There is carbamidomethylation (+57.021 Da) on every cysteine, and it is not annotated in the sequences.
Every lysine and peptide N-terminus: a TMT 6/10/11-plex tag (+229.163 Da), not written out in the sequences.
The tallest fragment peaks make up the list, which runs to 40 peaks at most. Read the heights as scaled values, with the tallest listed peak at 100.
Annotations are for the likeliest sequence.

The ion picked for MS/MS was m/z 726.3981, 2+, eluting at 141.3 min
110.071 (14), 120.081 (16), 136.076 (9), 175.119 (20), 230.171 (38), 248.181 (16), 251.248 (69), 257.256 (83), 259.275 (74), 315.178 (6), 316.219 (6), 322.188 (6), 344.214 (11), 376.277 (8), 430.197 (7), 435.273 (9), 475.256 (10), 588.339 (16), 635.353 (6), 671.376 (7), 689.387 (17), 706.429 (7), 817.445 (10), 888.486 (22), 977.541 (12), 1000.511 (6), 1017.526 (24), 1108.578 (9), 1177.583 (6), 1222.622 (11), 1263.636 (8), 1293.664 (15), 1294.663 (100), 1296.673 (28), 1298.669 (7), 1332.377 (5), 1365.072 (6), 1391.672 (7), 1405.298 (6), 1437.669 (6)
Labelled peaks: tag ion (230.171), b(7)+ (1017.526), b(6)+ (888.486), y(1)+ (175.119), b(4)+ (689.387), F immonium (120.081), b(3)+ (588.339), y(8)+ (977.541), b(1)+ (344.214), b(2)+ (475.256), b(5)+ (817.445), y(3)+ (435.273), y(9)+ (1108.578), b(4)-H2O+ (671.376), internal-TQAE (430.197), y(2)+ (322.188), a(1)+ (316.219), y(5)+ (635.353)
Best hit: NMLTQAELFR, firm, 99%
Mods: only the fixed ones
Monoisotopic mass: 1450.7805 Da
Error: +0.8 ppm
Share of listed intensity explained: 33%
Species: Mytilus galloprovincialis
Precursor neutral mass: 1450.782 Da
Stretches of unproven order: none

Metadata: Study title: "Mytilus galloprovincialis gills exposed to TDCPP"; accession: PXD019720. Organism of origin: Mytilus galloprovincialis. Sample details: run type: fraction series; material: gills; mixed conditions: control, solvent control (acetone) and TDCPP 10 µg/L at 7 and 28 days; extract: high pH reversed-phase peptide fraction; fraction: fraction 6. Proteins were subjected to digestion with trypsin. MS used: LTQ Orbitrap Elite.